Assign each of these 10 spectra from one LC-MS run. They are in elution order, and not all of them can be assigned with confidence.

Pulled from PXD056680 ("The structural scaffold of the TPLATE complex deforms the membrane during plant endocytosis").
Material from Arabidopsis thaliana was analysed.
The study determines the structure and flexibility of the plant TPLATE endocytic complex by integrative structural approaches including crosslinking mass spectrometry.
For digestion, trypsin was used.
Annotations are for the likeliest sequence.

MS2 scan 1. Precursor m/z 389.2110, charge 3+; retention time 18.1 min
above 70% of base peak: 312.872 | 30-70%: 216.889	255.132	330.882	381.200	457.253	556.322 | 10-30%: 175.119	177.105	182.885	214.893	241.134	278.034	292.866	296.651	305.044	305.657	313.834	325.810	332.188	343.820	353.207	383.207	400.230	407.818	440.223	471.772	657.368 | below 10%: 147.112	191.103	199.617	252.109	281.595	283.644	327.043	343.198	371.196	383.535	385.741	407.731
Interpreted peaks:
- 457.253: y(4)
- 381.200: b(3)
- 556.322: y(5)
- 255.132: b(4)(2+)
- 296.651: b(5)-18(2+)
- 657.368: y(6)
- 305.657: b(5)(2+)
- 175.119: y(1)
- 353.207: a(3)
- 440.223: y(4)-17
- 400.230: y(3)
- 383.207: precursor-18(3+)
- 191.103: b(3)(2+)
- 383.535: precursor-17(3+)
Assignment: RSHQTVGPQR
Reliability: 99%
Mods: none

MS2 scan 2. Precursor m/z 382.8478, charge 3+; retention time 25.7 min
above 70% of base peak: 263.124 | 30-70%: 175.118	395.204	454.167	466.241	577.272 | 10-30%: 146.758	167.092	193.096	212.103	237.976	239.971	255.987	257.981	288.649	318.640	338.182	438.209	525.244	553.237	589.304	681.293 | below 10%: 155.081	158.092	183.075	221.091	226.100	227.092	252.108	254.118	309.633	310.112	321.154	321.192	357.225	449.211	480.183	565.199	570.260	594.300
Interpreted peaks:
- 395.204: y(3)
- 466.241: y(4)
- 577.272: y(5)-17
- 175.118: y(1)
- 454.167: b(4)
- 553.237: b(5)
- 338.182: y(2)
- 193.096: internal GY-28
- 681.293: b(6)
- 525.244: a(5)
- 158.092: y(1)-17
- 310.112: internal DHG
- 321.154: y(2)-17
- 221.091: internal GY
- 594.300: y(5)
- 449.211: y(4)-17
Assignment: (+57.02)-SDHGVQAGYR
Reliability: 40%
Runners-up: SDH(+57.02)GVQAGYR [30%]

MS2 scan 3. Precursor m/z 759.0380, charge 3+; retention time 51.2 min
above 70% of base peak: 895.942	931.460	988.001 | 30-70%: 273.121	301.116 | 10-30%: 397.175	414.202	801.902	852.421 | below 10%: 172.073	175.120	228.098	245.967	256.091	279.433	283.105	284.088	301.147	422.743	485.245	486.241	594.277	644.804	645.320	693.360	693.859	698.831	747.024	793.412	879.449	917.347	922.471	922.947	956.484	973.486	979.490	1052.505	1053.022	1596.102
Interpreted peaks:
- 931.460: y(18)(2+)
- 988.001: y(19)(2+)
- 895.942: y(17)(2+)
- 301.116: b(2)
- 273.121: a(2)
- 801.902: y(15)(2+)
- 852.421: y(16)(2+)
- 414.202: b(3)
- 397.175: b(3)-17
- 979.490: y(19)-17(2+)
- 922.947: y(18)-17(2+)
- 172.073: b(1)
- 284.088: b(2)-17
- 283.105: b(2)-18
- 175.120: y(1)
- 485.245: b(4)
Assignment: (+57.02)-NELASTSNLQSTPGSSSERPR
Reliability: 20%
Runners-up: NE(+57.02)LASTSNLQSTPGSSSERPR [15%]

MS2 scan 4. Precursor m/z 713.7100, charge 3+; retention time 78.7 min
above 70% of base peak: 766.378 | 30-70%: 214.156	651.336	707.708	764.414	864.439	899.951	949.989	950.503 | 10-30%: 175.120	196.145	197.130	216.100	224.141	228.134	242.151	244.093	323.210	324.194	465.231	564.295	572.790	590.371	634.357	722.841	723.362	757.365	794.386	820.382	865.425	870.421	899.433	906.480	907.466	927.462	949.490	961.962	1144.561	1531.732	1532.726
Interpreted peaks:
- 766.378: y(15)(2+)
- 707.708: precursor-18(3+)
- 214.156: a(2)
- 651.336: y(7)
- 764.414: y(8)
- 899.951: y(18)(2+)
- 949.989: y(19)(2+) 13C
- 864.439: y(17)(2+)
- 950.503: y(10)
- 465.231: y(5)
- 324.194: b(3)-17
- 242.151: b(2)
- 197.130: internal PV
- 224.141: b(2)-18
- 949.490: y(19)(2+)
- 1532.726: y(15) 13C
- 564.295: y(6)
- 757.365: y(15)-18(2+)
- 1531.732: y(15)
- 323.210: b(3)-18
- 590.371: b(6)-18
Assignment: QIVAPVPHD(-18.01)SYSVLSVSSSGK
Reliability: 25%
Runners-up: QIVAPVPHDS(-18.01)YSVLSVSSSGK [10%]

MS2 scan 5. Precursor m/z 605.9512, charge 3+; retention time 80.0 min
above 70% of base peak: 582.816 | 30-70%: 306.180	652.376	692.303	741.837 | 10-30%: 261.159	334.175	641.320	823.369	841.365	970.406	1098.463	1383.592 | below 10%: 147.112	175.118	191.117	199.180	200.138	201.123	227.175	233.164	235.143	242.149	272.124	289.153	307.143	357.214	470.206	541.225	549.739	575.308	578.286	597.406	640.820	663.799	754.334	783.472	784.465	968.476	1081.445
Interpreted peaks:
- 741.837: y(12)(2+)
- 306.180: a(2)
- 692.303: y(11)(2+)
- 970.406: y(7)
- 841.365: y(6)
- 334.175: b(2)
- 823.369: y(13)(2+)
- 1098.463: y(8)
- 1383.592: y(11)
- 272.124: internal VGD
- 470.206: y(3)
- 1081.445: y(8)-17
- 307.143: y(2)
- 242.149: internal IQ
- 549.739: y(8)(2+)
- 541.225: y(8)-17(2+)
- 754.334: y(5)
- 147.112: y(1)
Assignment: (+57.02)-IYVGDIQESFHYC(+57.02)K
Reliability: 65%

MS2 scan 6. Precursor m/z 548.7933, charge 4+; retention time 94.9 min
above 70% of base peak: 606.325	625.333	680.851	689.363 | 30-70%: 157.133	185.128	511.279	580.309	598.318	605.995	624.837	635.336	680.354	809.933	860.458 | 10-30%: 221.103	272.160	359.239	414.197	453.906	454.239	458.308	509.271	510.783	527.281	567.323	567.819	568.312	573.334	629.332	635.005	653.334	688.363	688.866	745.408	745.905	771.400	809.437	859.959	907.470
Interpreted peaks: nothing assigned
Assignment: no peptide assigned

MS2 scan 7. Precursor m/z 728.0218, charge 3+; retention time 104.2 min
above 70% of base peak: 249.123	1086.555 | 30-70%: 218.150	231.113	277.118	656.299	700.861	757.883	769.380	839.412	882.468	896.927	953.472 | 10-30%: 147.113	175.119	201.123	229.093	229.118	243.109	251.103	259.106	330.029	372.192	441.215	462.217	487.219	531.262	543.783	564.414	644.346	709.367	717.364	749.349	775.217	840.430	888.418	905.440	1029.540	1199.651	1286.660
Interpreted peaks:
- 1086.555: y(9)
- 249.123: a(2)
- 896.927: y(15)(2+)
- 277.118: b(2)
- 839.412: y(14)(2+)
- 218.150: y(2)
- 953.472: y(16)(2+)
- 656.299: y(5)
- 769.380: y(6)
- 757.883: y(13)(2+)
- 882.468: y(7)
- 700.861: y(12)(2+)
- 259.106: b(2)-18
- 1199.651: y(10)
- 372.192: b(3)-18
- 487.219: b(4)-18
- 229.118: internal LD
- 543.783: y(9)(2+)
- 1029.540: y(8)
- 201.123: y(2)-17
- 229.093: internal NN
- 888.418: y(15)-17(2+)
- 462.217: y(4)
- 147.113: y(1)
Assignment: EFLDYNNSIGFIIH(+57.02)EDAK
Reliability: 75%

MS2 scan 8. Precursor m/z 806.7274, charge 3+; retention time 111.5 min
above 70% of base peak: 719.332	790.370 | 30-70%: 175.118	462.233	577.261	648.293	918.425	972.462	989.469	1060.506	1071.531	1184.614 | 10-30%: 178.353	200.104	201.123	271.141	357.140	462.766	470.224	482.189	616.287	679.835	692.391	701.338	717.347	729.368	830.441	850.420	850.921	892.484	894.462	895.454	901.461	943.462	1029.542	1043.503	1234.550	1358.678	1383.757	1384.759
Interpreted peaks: nothing assigned
Assignment: unassigned

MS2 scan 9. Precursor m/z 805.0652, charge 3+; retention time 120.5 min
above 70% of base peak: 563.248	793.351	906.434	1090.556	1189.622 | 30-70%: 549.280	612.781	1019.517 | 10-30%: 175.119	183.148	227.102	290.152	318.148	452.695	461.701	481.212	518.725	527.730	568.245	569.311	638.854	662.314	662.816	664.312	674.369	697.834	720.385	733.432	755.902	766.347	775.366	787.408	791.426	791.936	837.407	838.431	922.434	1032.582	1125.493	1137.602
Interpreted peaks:
- 906.434: y(7)
- 793.351: y(6)
- 1090.556: y(9)
- 1189.622: y(10)
- 1019.517: y(8)
- 549.280: y(4)
- 1125.493: b(10)
- 568.245: b(4)
- 664.312: y(5)
- 318.148: b(2)
- 175.119: y(1)
- 290.152: a(2)
- 481.212: b(3)
- 766.347: b(6)
Assignment: (+57.02)-M(+15.99)LYSPTSSNAVVAILEDC(+57.02)TIR
Reliability: 40%

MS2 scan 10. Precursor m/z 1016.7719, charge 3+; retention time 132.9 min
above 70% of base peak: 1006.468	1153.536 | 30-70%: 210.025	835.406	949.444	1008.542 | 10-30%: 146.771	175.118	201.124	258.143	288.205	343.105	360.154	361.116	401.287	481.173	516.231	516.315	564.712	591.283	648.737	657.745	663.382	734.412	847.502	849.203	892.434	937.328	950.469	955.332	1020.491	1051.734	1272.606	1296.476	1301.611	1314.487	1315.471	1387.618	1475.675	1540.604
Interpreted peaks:
- 1006.468: y(11)
- 1153.536: y(12)
- 949.444: y(10)
- 835.406: y(8)
- 175.118: y(1)
- 591.283: y(6)
- 892.434: y(9)
- 1296.476: b(14)-18
- 657.745: b(14)(2+)
- 955.332: b(11)
- 361.116: b(3)
- 1314.487: b(14)
- 648.737: b(14)-18(2+)
- 1387.618: y(14)
- 937.328: b(11)-18
- 360.154: internal DPF
- 343.105: b(3)-18
Assignment: (+43.01)-EGMGGGGGGHDPFDIFSSFFGGGPFGGNTSR
Reliability: 25%